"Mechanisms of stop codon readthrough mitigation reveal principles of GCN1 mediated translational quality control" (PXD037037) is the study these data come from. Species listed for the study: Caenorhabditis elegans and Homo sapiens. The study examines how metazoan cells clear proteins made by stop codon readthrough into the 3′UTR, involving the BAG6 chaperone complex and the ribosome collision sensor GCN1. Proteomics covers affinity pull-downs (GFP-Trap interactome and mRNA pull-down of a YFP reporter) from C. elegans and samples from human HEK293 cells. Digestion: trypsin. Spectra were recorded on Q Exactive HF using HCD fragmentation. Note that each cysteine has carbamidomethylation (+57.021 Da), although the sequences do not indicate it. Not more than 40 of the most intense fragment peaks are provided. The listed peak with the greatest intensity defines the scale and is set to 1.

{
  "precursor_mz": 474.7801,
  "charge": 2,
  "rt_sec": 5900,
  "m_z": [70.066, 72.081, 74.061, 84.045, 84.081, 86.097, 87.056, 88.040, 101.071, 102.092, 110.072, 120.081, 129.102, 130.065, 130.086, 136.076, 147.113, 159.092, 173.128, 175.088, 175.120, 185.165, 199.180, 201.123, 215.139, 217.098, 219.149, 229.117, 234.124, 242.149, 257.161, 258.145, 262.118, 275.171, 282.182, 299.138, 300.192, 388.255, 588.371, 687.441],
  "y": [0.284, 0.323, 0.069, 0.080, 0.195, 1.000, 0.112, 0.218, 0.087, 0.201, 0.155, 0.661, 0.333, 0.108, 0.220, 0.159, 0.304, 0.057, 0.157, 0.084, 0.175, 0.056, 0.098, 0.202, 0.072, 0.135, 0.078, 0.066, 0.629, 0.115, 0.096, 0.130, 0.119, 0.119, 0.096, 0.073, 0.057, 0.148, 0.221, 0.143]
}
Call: NFVSILQK - 99%
Elemental formula: C44H73N11O12; Monoisotopic mass: 947.5440 Da; Mass error: +1.7 ppm; Bonds covered: 5 of 7; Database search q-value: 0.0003; Protein match: Uncharacterized protein (CELE_F17C11.11, Q9BI97); Location: 189-196; Organism: Caenorhabditis elegans; Neutral mass: 947.546 Da; Order taken from the database: N1-F2, S4-I5
Ion assignments: Imm-V = 72.081 | Imm-Q-NH3 = 84.045 | Imm-K-NH3 = 84.081 | Imm-L/I = 86.097 | a1 = 87.056 | Imm-Q = 101.071 | Imm-F = 120.081 | y1-H2O = 129.102 | y1-NH3 = 130.086 | y1 = 147.113 | SI-CO internal = 173.128 | SI internal = 201.123 | a2 = 234.124 | LQ internal = 242.149 | y2-H2O = 257.161 | y2-NH3 = 258.145 | b2 = 262.118 | y2 = 275.171 | VSI-H2O internal = 282.182 | VSI internal = 300.192 | y3 = 388.255 | y5 = 588.371 | y6 = 687.441